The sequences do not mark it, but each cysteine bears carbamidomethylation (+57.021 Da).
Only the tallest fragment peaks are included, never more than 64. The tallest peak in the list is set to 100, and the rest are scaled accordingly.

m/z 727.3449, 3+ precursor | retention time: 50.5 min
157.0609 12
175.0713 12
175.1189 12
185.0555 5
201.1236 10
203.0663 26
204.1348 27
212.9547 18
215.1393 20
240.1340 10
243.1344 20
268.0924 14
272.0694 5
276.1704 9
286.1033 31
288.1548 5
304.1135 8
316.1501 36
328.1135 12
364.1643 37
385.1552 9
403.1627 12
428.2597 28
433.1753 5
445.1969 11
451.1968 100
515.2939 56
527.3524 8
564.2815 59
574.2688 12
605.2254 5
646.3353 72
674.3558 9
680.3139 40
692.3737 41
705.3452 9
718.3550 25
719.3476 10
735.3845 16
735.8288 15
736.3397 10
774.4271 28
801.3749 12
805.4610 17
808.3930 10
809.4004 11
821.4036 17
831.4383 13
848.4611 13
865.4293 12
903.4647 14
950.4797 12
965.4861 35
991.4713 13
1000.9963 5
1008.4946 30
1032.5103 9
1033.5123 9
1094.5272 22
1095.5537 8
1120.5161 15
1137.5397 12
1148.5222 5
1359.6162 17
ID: no peptide assigned

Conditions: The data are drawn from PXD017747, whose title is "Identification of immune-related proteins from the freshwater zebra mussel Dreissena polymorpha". Sample: Dreissena polymorpha. Enzyme: trypsin. The data come from Q Exactive HF.